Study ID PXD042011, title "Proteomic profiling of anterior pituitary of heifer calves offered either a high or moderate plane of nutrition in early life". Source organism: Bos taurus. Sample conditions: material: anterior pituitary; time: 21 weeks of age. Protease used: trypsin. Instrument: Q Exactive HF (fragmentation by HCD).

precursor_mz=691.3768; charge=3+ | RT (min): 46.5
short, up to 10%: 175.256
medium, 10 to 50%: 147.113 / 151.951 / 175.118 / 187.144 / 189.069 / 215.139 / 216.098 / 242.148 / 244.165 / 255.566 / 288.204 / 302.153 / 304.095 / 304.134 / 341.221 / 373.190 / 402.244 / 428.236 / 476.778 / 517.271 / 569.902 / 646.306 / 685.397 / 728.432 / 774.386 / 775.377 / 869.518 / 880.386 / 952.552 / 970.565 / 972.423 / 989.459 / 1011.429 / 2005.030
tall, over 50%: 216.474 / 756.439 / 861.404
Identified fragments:
| m/z | ion |
|---|---|
| 175.118 | y1 |
| 187.144 | int(LT-CO) |
| 215.139 | int(LT) |
| 216.098 | int(QS) |
| 242.148 | int(IQ) |
| 288.204 | y2 |
| 402.244 | y3 |
| 476.778 | b10-H2O++ |
| 517.271 | y4 |
| 646.306 | y5 |
| 685.397 | b7 |
| 756.439 | b8 |
| 861.404 | y7 |
| 869.518 | b9 |
| 952.552 | b10-H2O |
| 970.565 | b10 |
| 972.423 | y8-NH3 |
| 989.459 | y8 |
First choice: RVLSGTAALTIQSQEDNLR 0.99
Modified residues: none
Theoretical neutral mass: 2071.1022 Da
Precursor error: +3.1 ppm
Share of listed intensity explained: 52%
Cleavages seen: 11 of 18
From protein: Leukotriene A-4 hydrolase (LTA4H, Q3SZH7)
Organism: Bos taurus
Residues the ladder does not order: R1-A7, S13-Q14